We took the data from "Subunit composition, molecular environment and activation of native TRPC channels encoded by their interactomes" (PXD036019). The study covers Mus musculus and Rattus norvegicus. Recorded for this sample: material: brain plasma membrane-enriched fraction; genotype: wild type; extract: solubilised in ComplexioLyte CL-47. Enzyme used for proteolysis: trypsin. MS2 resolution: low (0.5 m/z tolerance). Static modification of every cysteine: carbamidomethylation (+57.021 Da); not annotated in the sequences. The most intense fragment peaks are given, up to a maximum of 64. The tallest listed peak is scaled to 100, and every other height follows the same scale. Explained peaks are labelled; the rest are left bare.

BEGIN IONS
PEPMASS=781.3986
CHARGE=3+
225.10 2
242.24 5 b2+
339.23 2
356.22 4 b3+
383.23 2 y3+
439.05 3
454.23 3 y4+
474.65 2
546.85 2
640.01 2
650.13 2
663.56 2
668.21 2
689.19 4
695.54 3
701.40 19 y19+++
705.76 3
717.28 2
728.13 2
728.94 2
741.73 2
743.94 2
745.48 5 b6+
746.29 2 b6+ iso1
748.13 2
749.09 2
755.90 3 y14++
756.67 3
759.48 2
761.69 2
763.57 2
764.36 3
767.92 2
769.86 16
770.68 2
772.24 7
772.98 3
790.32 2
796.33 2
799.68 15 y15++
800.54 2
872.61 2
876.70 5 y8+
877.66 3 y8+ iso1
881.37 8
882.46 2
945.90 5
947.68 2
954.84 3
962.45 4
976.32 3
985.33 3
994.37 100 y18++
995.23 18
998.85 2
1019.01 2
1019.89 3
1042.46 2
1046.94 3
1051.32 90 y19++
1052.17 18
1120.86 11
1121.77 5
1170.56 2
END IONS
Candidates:
- IQNPEYSTTM(ox)DVAPVILAAHR (0.99)
PTMs: oxidation on M10 | Formula: C102H164N28O33S | Precursor mass error: +0.1 ppm | Share of listed intensity explained: 58% | Observed mass: 2341.174 Da